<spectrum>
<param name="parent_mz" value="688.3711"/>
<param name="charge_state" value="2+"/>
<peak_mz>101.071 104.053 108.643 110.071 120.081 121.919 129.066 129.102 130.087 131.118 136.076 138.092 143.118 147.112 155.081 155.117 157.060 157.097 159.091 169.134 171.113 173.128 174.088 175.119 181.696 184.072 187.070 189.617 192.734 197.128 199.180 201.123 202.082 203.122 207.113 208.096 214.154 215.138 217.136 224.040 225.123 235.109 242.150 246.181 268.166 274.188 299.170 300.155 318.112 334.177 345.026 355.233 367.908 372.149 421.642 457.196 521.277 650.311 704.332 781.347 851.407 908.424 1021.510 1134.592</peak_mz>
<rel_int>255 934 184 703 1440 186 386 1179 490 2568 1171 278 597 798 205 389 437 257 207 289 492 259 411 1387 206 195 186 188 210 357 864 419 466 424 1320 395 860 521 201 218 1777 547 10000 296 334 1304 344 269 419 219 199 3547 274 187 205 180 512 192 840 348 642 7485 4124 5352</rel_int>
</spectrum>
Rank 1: IQLIGFGN[Ammonia-loss]FEVR
ID confidence: 0.70
Neutral mass: 1374.728 Da
Marked peaks: imm Q 101.07, imm F 120.08, int(IG-CO) 143.12, int(IG) 171.11, y1 175.12, a2 214.15, b2-NH3 225.12, b2 242.15, y2 274.19, b3 355.23, y6 704.33, y7 851.41, y8 908.42, y9 1021.51, y10 1134.59

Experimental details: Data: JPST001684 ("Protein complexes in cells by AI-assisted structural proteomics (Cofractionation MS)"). Sampled organism(s): Bacillus subtilis subsp. subtilis str. 168. Experimental condition: strain: 168. Proteolytic enzyme: trypsin. Instrument used: Q Exactive.